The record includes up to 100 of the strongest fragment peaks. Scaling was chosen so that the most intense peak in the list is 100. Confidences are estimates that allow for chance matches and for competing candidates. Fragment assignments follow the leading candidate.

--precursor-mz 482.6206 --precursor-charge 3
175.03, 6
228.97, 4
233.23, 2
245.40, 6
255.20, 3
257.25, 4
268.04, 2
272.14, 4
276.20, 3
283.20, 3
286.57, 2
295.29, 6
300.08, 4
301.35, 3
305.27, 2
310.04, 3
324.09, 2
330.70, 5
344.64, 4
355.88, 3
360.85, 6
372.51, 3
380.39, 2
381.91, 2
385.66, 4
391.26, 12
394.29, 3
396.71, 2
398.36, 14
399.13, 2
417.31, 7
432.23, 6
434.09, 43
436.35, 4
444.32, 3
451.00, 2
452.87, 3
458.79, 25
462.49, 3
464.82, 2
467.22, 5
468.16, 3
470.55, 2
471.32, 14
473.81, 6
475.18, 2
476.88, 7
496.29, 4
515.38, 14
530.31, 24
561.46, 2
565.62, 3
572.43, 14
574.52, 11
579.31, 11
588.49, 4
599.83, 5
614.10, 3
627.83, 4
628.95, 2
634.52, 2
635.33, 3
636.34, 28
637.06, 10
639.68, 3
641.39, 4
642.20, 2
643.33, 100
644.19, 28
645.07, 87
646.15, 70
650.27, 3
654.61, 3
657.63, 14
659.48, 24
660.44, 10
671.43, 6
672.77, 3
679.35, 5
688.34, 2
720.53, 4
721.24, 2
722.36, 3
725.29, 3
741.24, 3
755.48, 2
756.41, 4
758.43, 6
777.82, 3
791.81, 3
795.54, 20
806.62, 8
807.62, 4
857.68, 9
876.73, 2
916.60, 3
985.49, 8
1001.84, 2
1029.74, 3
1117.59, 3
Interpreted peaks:
y3 417.31
y4 530.31
y5 659.48
y6 758.43
y7 857.68
y8 985.49
b5 916.60
b5^2 458.79
b6 1029.74
b6^2 515.38
b7^2 579.31
b8^2 636.34
b2-NH3 572.43
Peptide: [+304.2071]-RQVVELQNR
P(correct): 0.99
Other candidates: -
PTMs: a TMTpro tag on the N-terminus
Elemental formula: C55[13C]7H109N19[15N]2O18
Calculated monoisotopic mass: 1444.8435 Da
Share of listed intensity explained: 20%
Source protein: Protein Hook homolog 3 (HOOK3, Q86VS8)
Residues: 373-381
Neutral mass: 1444.840 Da

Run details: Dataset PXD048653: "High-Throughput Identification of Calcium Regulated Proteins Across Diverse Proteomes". The sample originates from Homo sapiens. Enzymatic digestion was performed using trypsin. Note that the data were acquired on Orbitrap Eclipse with CID fragmentation. Fragment tolerance: 0.5 m/z.